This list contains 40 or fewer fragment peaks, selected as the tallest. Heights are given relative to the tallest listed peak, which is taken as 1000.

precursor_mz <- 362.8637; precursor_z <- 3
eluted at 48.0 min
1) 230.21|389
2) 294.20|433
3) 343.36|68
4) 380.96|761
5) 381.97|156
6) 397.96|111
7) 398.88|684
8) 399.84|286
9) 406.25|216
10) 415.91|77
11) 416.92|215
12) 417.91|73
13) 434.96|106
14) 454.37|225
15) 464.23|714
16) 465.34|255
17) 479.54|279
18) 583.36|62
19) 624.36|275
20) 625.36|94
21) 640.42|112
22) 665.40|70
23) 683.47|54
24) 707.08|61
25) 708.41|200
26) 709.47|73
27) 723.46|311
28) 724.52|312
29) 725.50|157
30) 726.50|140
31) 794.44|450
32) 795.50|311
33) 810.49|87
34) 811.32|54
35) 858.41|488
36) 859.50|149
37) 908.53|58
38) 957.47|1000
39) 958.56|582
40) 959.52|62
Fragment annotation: z2+ +VK at 230.21, z6+ at 723.46, z7+ +A at 794.44, z7++ at 397.96, z8++ +I at 454.37, c2+ +YI at 294.20, c6++ at 380.96, c7+ +P at 858.41, c8+ +V at 957.47, c8++ at 479.54, c4+ or z4+ at 464.23, c5+ or z5+ at 624.36
Proposed sequence: YIAVC[+57.0215]HPVK [very strong, 99%]
Modifications: carbamidomethylation on C5
Molecular formula: C50H79N13O12S
Intensity explained: 53%
Observed mass: 1085.569 Da
Residues the ladder does not order: V4-H6

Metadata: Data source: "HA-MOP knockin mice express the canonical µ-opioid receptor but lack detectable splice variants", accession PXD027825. Organism of origin: Mus musculus. Recorded for this sample: material: brain HA immunoprecipitate, HA-MOP gel band; genotype: HA-MOP knock-in (HA-tagged Oprm1); treatment: morphine; dose: 30 mg/kg i.p; time: 30 min; extract: anti-HA immunoprecipitation, in-gel tryptic digest. Digest: trypsin. The instrument was LTQ Orbitrap Velos, and the fragmentation method was ETD. Low-resolution MS/MS; allow 0.5 m/z on fragment masses.